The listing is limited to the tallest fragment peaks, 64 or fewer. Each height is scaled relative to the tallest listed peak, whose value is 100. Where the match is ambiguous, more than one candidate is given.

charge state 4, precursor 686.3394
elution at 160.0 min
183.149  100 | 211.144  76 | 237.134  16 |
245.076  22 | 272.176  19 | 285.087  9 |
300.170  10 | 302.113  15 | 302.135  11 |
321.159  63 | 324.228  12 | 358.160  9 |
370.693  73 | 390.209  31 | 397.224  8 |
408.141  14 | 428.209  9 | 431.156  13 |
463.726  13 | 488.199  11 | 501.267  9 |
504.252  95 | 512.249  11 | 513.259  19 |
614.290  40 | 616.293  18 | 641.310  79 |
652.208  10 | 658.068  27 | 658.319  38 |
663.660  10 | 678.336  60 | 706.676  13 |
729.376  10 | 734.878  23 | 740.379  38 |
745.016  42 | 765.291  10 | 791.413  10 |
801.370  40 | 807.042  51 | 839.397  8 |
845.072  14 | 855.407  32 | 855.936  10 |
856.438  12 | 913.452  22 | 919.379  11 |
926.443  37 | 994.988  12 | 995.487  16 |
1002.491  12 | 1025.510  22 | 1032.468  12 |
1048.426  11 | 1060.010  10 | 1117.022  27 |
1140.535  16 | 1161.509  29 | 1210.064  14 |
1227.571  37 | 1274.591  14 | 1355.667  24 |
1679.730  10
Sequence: LPLWDEYDELIKSDVADVHNTGGR - secure
Calculated mass: 2741.3297 Da
Error: -0.4 ppm
Explained intensity: 88%
Backbone bonds with an ion: 20 of 23
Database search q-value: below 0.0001
Protein match: Probable cytosol aminopeptidase (pepA, Q8KD74)
Residues: 423-446
Taxon: Chlorobaculum tepidum
Neutral mass: 2741.328 Da
Order not shown by the fragments: T21-R24
What each peak is:
183.149  100 [a_2] | 211.144  76 [b_2] | 237.134  16 [internal VH] |
245.076  22 [internal DE] | 272.176  19 [internal LW-CO] | 285.087  9 [unknown] |
300.170  10 [internal LW] | 302.113  15 [internal WD] | 302.135  11 [internal SDV] |
321.159  63 [y_6 2+] | 324.228  12 [b_3] | 358.160  9 [internal DEL] |
370.693  73 [y_7 2+] | 390.209  31 [y_4] | 397.224  8 [internal PLW] |
408.141  14 [internal DEY] | 428.209  9 [y_8 2+] | 431.156  13 [internal WDE] |
463.726  13 [y_9 2+] | 488.199  11 [unknown] | 501.267  9 [unknown] |
504.252  95 [y_5] | 512.249  11 [internal PLWD] | 513.259  19 [y_10 2+] |
614.290  40 [y_12 2+] | 616.293  18 [unknown] | 641.310  79 [y_6] |
652.208  10 [unknown] | 658.068  27 [y_23 4+] | 658.319  38 [y_23 4+ isotope] |
663.660  10 [y_18 3+] | 678.336  60 [y_13 2+] | 706.676  13 [y_19 3+] |
729.376  10 [unknown] | 734.878  23 [y_14 2+] | 740.379  38 [y_7] |
745.016  42 [y_20 3+] | 765.291  10 [unknown] | 791.413  10 [y_15 2+] |
801.370  40 [unknown] | 807.042  51 [y_21 3+] | 839.397  8 [unknown] |
845.072  14 [unknown] | 855.407  32 [y_8] | 855.936  10 [y_16 2+] |
856.438  12 [y_16 2+ isotope] | 913.452  22 [y_17 2+] | 919.379  11 [unknown] |
926.443  37 [y_9] | 994.988  12 [y_18 2+] | 995.487  16 [y_18 2+ isotope] |
1002.491  12 [unknown] | 1025.510  22 [y_10] | 1032.468  12 [b_8] |
1048.426  11 [unknown] | 1060.010  10 [unknown] | 1117.022  27 [y_20 2+] |
1140.535  16 [y_11] | 1161.509  29 [b_9] | 1210.064  14 [y_21 2+] |
1227.571  37 [y_12] | 1274.591  14 [b_10] | 1355.667  24 [y_13] |
1679.730  10 [unknown]

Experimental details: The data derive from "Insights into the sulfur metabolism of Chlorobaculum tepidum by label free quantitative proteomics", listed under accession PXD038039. Source species: Chlorobaculum tepidum TLS. Sample details: material: whole cell lysate; time: 40 hours post incubation. Digestion enzyme: trypsin. Fragmentation mode: HCD.